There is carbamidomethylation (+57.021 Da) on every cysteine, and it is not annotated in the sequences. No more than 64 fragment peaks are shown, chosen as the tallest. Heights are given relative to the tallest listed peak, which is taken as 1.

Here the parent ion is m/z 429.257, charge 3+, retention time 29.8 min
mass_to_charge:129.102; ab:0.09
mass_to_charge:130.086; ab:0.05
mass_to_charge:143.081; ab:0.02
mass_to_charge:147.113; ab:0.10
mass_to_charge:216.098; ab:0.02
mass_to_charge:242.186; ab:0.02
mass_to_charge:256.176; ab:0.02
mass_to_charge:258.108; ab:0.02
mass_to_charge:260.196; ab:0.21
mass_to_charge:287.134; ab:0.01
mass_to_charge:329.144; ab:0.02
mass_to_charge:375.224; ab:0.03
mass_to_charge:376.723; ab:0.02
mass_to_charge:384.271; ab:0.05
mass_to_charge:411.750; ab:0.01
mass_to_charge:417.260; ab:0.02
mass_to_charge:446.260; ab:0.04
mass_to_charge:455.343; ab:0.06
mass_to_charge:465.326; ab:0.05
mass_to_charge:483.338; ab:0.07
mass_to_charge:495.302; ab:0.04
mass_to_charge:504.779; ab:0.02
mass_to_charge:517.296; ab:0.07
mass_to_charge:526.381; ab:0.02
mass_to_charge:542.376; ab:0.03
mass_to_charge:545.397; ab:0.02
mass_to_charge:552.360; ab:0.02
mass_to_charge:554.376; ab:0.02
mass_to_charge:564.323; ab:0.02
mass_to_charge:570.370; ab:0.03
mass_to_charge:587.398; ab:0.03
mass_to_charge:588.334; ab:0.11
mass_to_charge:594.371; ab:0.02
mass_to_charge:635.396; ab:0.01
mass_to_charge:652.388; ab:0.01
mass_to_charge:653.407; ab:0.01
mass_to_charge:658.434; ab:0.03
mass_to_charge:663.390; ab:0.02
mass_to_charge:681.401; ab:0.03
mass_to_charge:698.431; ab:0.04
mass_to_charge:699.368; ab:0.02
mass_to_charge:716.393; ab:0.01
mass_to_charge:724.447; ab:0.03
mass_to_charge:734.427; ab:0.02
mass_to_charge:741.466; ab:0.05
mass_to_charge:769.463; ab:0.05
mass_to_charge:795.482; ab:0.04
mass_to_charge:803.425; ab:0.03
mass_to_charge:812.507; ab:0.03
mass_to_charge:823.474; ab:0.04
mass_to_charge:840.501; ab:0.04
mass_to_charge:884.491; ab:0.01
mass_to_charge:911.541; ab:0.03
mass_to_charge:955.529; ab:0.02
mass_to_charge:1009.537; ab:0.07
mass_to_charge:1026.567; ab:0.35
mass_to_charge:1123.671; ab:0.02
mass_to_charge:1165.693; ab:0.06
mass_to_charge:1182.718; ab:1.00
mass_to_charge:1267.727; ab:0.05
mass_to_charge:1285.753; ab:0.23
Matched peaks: 147.113 = y1 +K, 260.196 = y2 +L, 375.224 = y3 +D, 446.260 = y4 +A, 517.296 = y5 +A, 588.334 = y6 +A, 716.393 = y7 +Q, 803.425 = y8 +S, 256.176 = b2 +RV, 384.271 = b3 +K, 483.338 = b4 +V, 570.370 = b5 +S, 698.431 = b6 +Q, 769.463 = b7 +A, 840.501 = b8 +A, 911.541 = b9 +A, 1026.567 = b10 +D, 129.102 = y1-H2O, 130.086 = y1-NH3, 242.186 = y2-H2O, 699.368 = y7-NH3, 465.326 = b4-H2O, 552.360 = b5-H2O, 681.401 = b6-NH3, 376.723 = b7-NH3 2+, 823.474 = b8-NH3, 411.750 = b8-H2O 2+, 1009.537 = b10-NH3, 504.779 = b10-H2O 2+, 455.343 = a4, 542.376 = a5, 741.466 = a7, 812.507 = a8, 1285.753 = parent, 143.081 = int AA, 216.098 = int SQ, 258.108 = int AAD, 287.134 = int SQA, 329.144 = int AAAD
Peptide: RVKVSQAAADLK (0.99)
Modified residues: none; Chemical formula: C55H100N18O17; Calculated mass: 1284.7514 Da; Intensity explained: 59%; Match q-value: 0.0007; Protein match: Guanine nucleotide-binding protein G(I)/G(S)/G(O) subunit gamma-5 (GNG5, P63218); Position in protein: 25-36; Observed mass: 1284.749 Da; Order taken from the database: R1-V2

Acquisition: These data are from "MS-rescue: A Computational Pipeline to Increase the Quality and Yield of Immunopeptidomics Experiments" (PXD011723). The biological material was derived from Homo sapiens. Recorded for this sample: strain: Jurkat; material: cells; health: T-cell acute lymphoblastic leukemia; treatment: lysis with sodium deoxycholate; dose: 0.25% (w/v); extract: HLA class I immunoprecipitation (W6/32); fraction: pooled odd fractions. Enzyme field: none; sample not digested. Analysis was carried out on Orbitrap Fusion Lumos.